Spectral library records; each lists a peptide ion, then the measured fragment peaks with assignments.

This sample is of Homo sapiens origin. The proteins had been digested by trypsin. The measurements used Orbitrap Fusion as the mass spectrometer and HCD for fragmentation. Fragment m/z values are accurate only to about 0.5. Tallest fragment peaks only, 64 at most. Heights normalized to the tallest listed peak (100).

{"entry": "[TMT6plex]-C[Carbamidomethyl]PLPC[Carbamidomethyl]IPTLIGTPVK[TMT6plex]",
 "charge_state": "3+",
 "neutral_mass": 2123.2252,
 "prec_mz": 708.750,
 "data": [[171.13, 11], [181.14, 31], [199.16, 19], [230.16, 34], [248.19, 11], [258.13, 9], [286.87, 26, "y3++"], [294.17, 20], [295.21, 7], [300.78, 18], [312.20, 15], [313.21, 7], [356.98, 13], [358.00, 10], [371.29, 9], [376.30, 54, "y1"], [377.32, 12, "y1 13C"], [390.31, 24, "b1"], [397.35, 8], [429.44, 8, "b5++"], [440.42, 12], [469.40, 7, "b2-H2O"], [473.32, 8], [475.42, 16, "y2"], [485.65, 8], [572.49, 100, "y3"], [573.47, 41, "y3 13C"], [574.47, 9], [600.41, 76, "b3"], [601.41, 28, "b3 13C"], [602.44, 9], [618.47, 9], [673.52, 17, "y4"], [674.48, 7, "y4 13C"], [681.46, 7], [712.53, 28, "y5-H2O"], [713.57, 14, "y5-H2O 13C"], [730.52, 58, "y5"], [731.51, 28, "y5 13C"], [766.54, 29], [767.52, 16], [768.44, 10], [799.56, 9], [825.59, 12, "b13++ or y6-H2O"], [829.51, 10, "a5"], [830.51, 7], [843.62, 20, "y6"], [844.61, 12, "y6 13C"], [857.49, 62, "b5"], [858.52, 37, "b5 13C"], [859.49, 10], [942.60, 22, "a6"], [943.58, 16], [970.60, 74, "b6"], [971.56, 52, "b6 13C"], [972.58, 19], [1136.79, 9, "y9-H2O"], [1137.85, 9, "y9-H2O 13C"], [1150.70, 8, "b8-H2O"], [1151.73, 8], [1154.88, 9, "y9"], [1155.79, 8, "y9 13C"], [1168.76, 7, "b8"], [1169.68, 7]]}
Confidence: 0.99

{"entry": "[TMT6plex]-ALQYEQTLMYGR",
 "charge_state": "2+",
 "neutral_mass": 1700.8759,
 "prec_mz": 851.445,
 "data": [[175.13, 24, "y1"], [176.11, 8], [186.07, 10], [188.15, 8], [215.18, 14, "y2-NH3"], [229.19, 8], [230.17, 100], [231.17, 9], [248.21, 17], [273.26, 36, "a1"], [301.27, 54, "b1"], [329.20, 11], [343.30, 9], [376.28, 16], [378.15, 14], [386.31, 14, "a2"], [414.32, 37, "b2"], [472.40, 9], [474.28, 11], [476.45, 8], [505.34, 9], [507.34, 9], [514.43, 12, "a3"], [523.36, 12], [526.23, 11, "y4"], [532.31, 18], [542.44, 47, "b3"], [543.41, 9, "b3 13C"], [588.58, 9], [589.50, 10], [617.40, 9], [633.42, 12], [639.37, 9, "y5"], [675.34, 9], [677.51, 10, "a4"], [705.48, 23, "b4"], [706.55, 9, "b4 13C"], [718.40, 11], [740.43, 10, "y6"], [741.64, 10], [759.46, 9], [806.45, 8, "a5"], [829.86, 10], [834.54, 36, "b5"], [842.97, 21], [868.58, 18, "y7"], [904.09, 9], [962.69, 16, "b6"], [997.51, 17, "y8"], [1019.68, 8], [1035.64, 8, "a7"], [1045.65, 14, "b7-H2O"], [1063.66, 27, "b7"], [1160.61, 26, "y9"], [1176.77, 20, "b8"], [1271.74, 8, "y10-NH3"], [1288.73, 18, "y10"], [1401.85, 20, "y11"], [1472.91, 22], [1543.94, 29], [1544.88, 41], [1546.01, 24], [1546.88, 30], [1547.87, 34]]}
Confidence: 0.99

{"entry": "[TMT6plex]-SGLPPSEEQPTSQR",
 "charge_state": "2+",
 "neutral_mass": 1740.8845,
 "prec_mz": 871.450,
 "data": [[158.07, 11], [175.21, 24, "y1"], [182.99, 11], [190.08, 50], [230.17, 50], [255.22, 18], [289.25, 13, "a1"], [303.22, 11, "y2"], [317.21, 27, "b1"], [319.14, 23], [366.28, 10], [374.27, 42, "b2"], [375.28, 10, "b2 13C"], [376.29, 14], [386.33, 13], [390.24, 15, "y3"], [411.31, 10], [459.38, 80, "a3"], [473.27, 22, "y4-H2O"], [474.25, 9, "y4-H2O 13C"], [487.38, 85, "b3"], [527.94, 10], [540.32, 10], [584.46, 11, "b4"], [588.42, 19, "y5"], [602.23, 11], [610.41, 13], [615.05, 10], [651.49, 12], [668.21, 23], [676.09, 10, "y12-H2O++"], [684.48, 10], [692.40, 11], [699.32, 13], [700.27, 13], [716.49, 19, "y6"], [717.54, 12], [734.00, 10], [752.58, 10], [753.75, 16], [755.53, 11], [768.35, 9], [793.44, 12], [843.28, 22], [845.61, 32, "y7"], [900.49, 16], [957.52, 25, "y8-NH3"], [958.57, 11, "y8-NH3 13C"], [1026.55, 13, "b8"], [1043.64, 10], [1054.59, 31], [1151.63, 21], [1154.71, 15, "b9"], [1158.53, 13, "y10"], [1159.53, 12, "y10 13C"], [1208.70, 29], [1238.56, 11], [1255.64, 100, "y11"], [1256.77, 30, "y11 13C"], [1352.85, 17, "b11"], [1425.70, 10, "y13"], [1584.87, 17], [1586.84, 15], [1587.89, 16]]}
Confidence: 0.99

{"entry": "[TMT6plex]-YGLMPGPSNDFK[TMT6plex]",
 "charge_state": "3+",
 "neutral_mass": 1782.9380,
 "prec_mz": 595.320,
 "data": [[155.12, 8], [157.13, 8], [167.07, 5], [185.14, 7], [230.23, 23], [248.20, 6], [321.18, 5], [339.25, 5], [376.37, 43, "y1"], [377.32, 8, "y1 13C"], [382.54, 8], [383.29, 7], [393.33, 10, "b1"], [414.23, 6], [422.42, 5, "a2"], [450.36, 29, "b2"], [451.40, 6, "b2 13C"], [454.36, 5], [460.18, 9], [468.90, 10, "y6++"], [489.41, 9], [497.36, 6, "y7++"], [505.37, 5, "y2-H2O"], [507.48, 5], [523.42, 58, "y2"], [524.34, 11, "y2 13C"], [535.42, 26, "a3"], [536.57, 7], [545.75, 10, "y8++"], [546.44, 5], [562.47, 7], [563.37, 100, "b3"], [564.41, 19, "b3 13C"], [568.38, 6], [586.42, 7], [618.50, 7], [626.41, 7], [627.41, 10], [628.41, 5], [638.42, 22, "y3"], [666.44, 16, "a4"], [667.47, 6], [694.46, 85, "b4"], [695.46, 20, "b4 13C"], [735.45, 6, "y4-NH3"], [752.46, 24, "y4"], [753.53, 9, "y4 13C"], [758.49, 5], [820.55, 7], [821.55, 7], [822.52, 9, "y5-NH3"], [829.53, 10], [839.51, 23, "y5"], [840.56, 7, "y5 13C"], [843.56, 6], [848.55, 32, "b6"], [849.54, 14, "b6 13C"], [850.51, 7], [900.54, 5], [919.60, 5], [920.56, 8], [936.58, 9, "y6"], [976.53, 6, "y7-NH3"], [993.63, 11, "y7"]]}
Confidence: 0.99